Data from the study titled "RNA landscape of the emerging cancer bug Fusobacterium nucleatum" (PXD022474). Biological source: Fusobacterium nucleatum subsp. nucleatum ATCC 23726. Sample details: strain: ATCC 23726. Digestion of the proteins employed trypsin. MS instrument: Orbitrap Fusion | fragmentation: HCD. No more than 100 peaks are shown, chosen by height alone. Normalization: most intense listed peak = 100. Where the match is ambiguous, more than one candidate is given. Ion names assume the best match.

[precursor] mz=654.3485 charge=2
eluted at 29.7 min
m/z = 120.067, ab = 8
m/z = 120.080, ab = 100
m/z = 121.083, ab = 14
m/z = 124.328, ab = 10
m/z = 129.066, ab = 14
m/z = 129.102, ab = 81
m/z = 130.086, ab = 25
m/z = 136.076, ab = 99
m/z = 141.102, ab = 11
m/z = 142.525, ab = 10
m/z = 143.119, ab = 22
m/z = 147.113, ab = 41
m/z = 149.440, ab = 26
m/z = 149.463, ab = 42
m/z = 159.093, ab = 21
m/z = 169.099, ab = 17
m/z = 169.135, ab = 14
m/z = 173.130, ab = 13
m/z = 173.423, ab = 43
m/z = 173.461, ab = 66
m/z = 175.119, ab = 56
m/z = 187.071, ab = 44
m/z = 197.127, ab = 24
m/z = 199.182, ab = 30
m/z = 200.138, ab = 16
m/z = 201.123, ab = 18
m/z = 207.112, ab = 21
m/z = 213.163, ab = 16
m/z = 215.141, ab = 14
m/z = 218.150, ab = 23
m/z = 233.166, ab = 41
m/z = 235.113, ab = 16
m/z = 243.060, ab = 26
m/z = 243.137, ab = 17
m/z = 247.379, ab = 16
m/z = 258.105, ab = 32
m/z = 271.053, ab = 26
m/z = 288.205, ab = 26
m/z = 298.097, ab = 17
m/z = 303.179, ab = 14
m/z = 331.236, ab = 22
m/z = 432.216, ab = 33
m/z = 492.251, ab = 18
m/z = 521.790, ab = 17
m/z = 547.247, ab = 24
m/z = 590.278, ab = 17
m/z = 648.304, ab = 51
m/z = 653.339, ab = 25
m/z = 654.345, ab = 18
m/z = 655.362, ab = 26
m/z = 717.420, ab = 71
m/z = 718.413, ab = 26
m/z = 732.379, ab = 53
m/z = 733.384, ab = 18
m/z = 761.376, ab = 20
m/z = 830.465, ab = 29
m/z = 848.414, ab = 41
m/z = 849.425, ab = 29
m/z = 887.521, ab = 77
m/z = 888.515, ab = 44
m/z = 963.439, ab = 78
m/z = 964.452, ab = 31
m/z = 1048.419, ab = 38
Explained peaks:
147.113 y1
218.150 y2
331.236 y3
717.420 y7
887.521 y9
187.071 b2
258.105 b3
648.304 b7
848.414 b9
129.102 y1-H2O
130.086 y1-NH3
200.138 y2-H2O
201.123 y2-NH3
654.345 precursor 2+
136.076 immonium Y
Ranking:
1. AN(deam)AYGLGSIEIAK 99%
PTMs: deamidation on N2
Elemental formula: C58H94N14O20
Monoisotopic mass: 1306.6769 Da
Precursor error: +4.3 ppm
Share of listed intensity explained: 33%
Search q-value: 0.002
Protein match: Alanine racemase (alr, Q8RGA2)
Organism: Fusobacterium nucleatum
Order taken from the database: A1-N2, G5-L6, S8-I9